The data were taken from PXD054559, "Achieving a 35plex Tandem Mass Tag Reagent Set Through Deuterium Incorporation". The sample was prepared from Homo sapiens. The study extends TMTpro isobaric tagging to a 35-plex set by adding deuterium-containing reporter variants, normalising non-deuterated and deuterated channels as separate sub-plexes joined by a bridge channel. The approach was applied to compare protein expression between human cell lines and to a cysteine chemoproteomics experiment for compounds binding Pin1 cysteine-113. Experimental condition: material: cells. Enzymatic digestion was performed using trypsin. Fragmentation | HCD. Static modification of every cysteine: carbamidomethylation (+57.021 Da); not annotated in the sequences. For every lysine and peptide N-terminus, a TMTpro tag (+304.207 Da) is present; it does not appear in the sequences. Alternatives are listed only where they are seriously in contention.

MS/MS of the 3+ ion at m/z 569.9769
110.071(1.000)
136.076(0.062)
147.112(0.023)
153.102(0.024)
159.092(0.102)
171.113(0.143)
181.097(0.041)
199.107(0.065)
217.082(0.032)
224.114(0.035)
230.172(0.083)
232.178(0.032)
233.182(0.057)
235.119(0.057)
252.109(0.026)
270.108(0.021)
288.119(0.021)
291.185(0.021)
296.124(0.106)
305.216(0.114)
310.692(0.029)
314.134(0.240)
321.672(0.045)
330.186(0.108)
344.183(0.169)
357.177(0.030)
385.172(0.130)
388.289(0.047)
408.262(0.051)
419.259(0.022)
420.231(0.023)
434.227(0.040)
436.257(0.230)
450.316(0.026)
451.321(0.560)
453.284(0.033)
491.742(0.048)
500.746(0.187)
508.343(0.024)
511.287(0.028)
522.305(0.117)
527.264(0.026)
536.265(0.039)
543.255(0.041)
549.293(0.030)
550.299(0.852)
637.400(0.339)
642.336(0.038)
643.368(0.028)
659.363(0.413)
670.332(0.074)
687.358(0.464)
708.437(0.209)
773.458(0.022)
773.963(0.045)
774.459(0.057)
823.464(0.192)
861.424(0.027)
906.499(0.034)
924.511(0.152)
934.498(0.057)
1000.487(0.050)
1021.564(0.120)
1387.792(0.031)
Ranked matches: {"MNHPTDAWK": "near certain"}
PTMs: only the fixed ones
Theoretical neutral mass: 1706.9060 Da
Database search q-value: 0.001
Termini: one end was not made by the enzyme
Stretches of unproven order: none
Explained peaks: 110.07 imm H | 159.09 imm W | 171.11 int(PT-CO) | 181.10 int(PT-H2O) | 199.11 int(PT) | 217.08 int(TD) | 224.11 int(NH-CO) | 235.12 int(HP) | 252.11 int(NH) | 270.11 int(TDA-H2O) | 288.12 int(TDA) | 296.12 int(PTD-H2O) | 305.22 cleaved tag | 310.69 y2-NH3²⁺ | 314.13 int(PTD) | 344.18 b3²⁺ | 385.17 int(PTDA) | 408.26 a1 | 434.23 b5-H2O²⁺ | 436.26 b1 | 451.32 y1 | 491.74 b6-H2O²⁺ | 500.75 b6²⁺ | 511.29 y6²⁺ | 522.31 a2 | 527.26 b7-H2O²⁺ | 536.27 b7²⁺ | 550.30 b2 | 637.40 y2 | 659.36 a3 | 670.33 b3-NH3 | 687.36 b3 | 708.44 y3 | 823.46 y4 | 906.50 y5-H2O | 924.51 y5 | 1000.49 b6 | 1021.56 y6